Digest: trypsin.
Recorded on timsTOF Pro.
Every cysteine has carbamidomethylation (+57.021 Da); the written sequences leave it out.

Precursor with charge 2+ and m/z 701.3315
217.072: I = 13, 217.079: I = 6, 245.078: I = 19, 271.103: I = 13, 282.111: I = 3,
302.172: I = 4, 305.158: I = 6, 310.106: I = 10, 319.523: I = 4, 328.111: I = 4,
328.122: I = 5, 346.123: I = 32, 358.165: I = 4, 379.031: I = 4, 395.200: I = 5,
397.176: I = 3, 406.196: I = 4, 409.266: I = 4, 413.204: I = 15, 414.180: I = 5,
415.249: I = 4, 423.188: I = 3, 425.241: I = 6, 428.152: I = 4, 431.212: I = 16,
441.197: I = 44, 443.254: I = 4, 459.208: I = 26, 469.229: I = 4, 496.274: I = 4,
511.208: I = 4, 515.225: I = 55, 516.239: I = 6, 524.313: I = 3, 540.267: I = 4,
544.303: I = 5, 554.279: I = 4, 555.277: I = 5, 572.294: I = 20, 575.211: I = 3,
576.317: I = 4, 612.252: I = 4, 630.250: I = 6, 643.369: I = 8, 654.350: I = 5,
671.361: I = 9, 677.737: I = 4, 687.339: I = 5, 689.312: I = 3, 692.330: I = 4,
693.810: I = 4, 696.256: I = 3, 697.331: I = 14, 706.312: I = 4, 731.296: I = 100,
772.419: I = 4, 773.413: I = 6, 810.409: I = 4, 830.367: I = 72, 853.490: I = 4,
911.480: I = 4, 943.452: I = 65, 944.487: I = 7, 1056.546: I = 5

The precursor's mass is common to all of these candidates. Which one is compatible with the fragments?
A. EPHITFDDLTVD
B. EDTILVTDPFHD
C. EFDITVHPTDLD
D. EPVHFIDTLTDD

It's B: EDTILVTDPFHD. b and y ions matched: 0 for A, 13 for B, 0 for C and 0 for D.

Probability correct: 0.99
Fragment annotation:
y6: 731.296
y7: 830.367
y8: 943.452
y4: 515.225
b4-H2O: 441.197
b3: 346.123
b4: 459.208
b5: 572.294
b2: 245.078
a4: 431.212
int. VTDP: 413.204
y2: 271.103
b6: 671.361
a6: 643.369
y5: 630.250
a2: 217.079
y9: 1056.546
b5-H2O: 554.279
b7: 772.419
precursor-H2O++: 692.330
b3-H2O: 328.111
y5-H2O: 612.252